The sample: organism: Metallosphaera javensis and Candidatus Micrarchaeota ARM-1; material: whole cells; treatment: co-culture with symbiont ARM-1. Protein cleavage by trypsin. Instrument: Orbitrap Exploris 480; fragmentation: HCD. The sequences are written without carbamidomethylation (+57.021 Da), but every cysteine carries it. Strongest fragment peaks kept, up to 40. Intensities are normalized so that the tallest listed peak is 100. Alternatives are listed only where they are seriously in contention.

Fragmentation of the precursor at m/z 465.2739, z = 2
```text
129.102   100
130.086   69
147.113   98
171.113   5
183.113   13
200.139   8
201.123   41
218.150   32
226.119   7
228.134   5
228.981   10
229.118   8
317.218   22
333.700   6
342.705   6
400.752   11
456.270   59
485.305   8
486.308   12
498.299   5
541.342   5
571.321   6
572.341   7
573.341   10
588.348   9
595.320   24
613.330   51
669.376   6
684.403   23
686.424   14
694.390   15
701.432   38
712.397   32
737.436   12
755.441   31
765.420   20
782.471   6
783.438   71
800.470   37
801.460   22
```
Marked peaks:
y1	147.113
y2	218.150
y3	317.218
y5	588.348
y6	701.432
y7(2+)	400.752
b2	229.118
b4	498.299
b5	613.330
b6	712.397
b7	783.438
y1-H2O	129.102
y1-NH3	130.086
y2-H2O	200.139
y5-NH3	571.321
y6-NH3	684.403
y6-NH3(2+)	342.705
b5-H2O	595.320
b6-H2O	694.390
b7-H2O	765.420
a2	201.123
a7	755.441
precursor-H2O(2+)	456.270
int(VA)	171.113
Potential peptides:
* EVIRDVAK (firm, 99%)
Molecular formula: C40H72N12O13 | Monoisotopic mass: 928.5342 Da | Intensity explained: 81% | Bonds covered: 7 of 7 | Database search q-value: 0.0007